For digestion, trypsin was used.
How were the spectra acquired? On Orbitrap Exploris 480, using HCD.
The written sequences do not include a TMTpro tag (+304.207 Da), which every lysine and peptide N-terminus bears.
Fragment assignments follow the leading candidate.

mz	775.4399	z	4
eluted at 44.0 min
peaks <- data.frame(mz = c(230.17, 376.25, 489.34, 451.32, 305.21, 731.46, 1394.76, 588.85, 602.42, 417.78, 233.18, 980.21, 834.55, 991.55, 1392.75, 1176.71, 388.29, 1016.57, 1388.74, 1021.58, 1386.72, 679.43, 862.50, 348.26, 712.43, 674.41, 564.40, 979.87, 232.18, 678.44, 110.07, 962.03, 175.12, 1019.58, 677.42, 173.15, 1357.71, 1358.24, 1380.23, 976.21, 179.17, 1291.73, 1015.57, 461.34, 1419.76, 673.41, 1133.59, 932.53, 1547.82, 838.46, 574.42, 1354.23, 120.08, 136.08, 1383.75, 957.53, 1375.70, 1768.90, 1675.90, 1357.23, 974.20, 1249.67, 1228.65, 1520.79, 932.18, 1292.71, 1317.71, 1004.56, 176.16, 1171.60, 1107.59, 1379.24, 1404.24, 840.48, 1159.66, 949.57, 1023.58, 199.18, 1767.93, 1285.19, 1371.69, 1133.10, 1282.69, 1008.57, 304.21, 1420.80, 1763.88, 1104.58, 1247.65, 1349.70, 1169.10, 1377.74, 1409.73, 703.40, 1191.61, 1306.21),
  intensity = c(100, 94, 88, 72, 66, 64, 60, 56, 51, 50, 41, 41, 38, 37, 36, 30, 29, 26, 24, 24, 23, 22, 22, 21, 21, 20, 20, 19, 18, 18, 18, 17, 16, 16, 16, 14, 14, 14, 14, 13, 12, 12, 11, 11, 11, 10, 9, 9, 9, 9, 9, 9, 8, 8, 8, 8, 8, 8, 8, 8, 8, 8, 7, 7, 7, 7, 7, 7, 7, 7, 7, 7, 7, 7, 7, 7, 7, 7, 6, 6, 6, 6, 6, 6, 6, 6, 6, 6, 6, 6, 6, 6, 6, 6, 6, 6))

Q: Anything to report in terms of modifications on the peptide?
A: No, nothing to report.

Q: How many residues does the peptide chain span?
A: It contains 18 residues.

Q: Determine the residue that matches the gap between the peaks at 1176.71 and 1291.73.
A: The difference is 115.02, which corresponds to aspartate (D), residue mass 115.03.

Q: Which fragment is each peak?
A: y1 at 451.32, y2 at 564.40, y4 at 834.55, y4^2 at 417.78, y7 at 1176.71, y7^2 at 588.85, y8 at 1291.73, y11 at 1675.90, y11^2 at 838.46, y12^3 at 703.40, b1 at 376.25, b2 at 489.34, b3 at 602.42, b4 at 731.46, b5 at 862.50, b6 at 991.55, b7^2 at 712.43, b11^2 at 962.03, b14^2 at 1133.10, a1 at 348.26, a2 at 461.34, a3 at 574.42, tag ion at 305.21

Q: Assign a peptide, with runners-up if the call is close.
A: {"ALIEMEKQQQDQVDRNIK": "firm, 99%"}